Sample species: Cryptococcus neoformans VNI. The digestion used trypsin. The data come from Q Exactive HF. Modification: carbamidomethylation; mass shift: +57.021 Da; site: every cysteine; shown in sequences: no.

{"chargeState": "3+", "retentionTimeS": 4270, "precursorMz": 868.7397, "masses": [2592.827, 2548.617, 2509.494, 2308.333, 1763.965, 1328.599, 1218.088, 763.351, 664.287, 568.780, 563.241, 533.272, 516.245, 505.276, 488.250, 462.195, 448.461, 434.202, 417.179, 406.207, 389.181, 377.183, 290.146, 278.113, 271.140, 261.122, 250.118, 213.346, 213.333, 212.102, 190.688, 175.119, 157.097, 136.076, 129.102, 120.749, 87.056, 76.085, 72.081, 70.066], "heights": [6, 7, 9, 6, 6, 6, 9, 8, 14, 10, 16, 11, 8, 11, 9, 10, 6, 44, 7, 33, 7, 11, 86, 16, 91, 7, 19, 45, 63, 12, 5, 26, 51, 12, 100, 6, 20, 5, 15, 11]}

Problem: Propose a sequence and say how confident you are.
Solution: GVNYVDYYHGGDKPYIVTTGDDR 99%

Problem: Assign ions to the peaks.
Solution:
  175.119 y1 +R
  290.146 y2 +D
  462.195 y4 +GD
  563.241 y5 +T
  664.287 y6 +T
  763.351 y7 +V
  568.780 y10²⁺ +PYI
  157.097 b2 +GV
  271.140 b3 +N
  434.202 b4 +Y
  533.272 b5 +V
  417.179 b4-NH3
  516.245 b5-NH3
  129.102 a2
  406.207 a4
  505.276 a5
  250.118 internal NY-CO
  261.122 internal PY
  278.113 internal NY
  377.183 internal VNY
  70.066 imm P
  72.081 imm V
  87.056 imm N
  136.076 imm Y

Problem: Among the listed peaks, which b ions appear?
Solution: b2, b3, b4 and b5.

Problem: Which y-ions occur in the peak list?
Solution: y1, y2, y4, y5, y6, y7 and y10.

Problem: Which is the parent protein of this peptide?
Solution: Coatomer subunit beta' (CNAG_04074, J9VLV1), residues 187 to 209.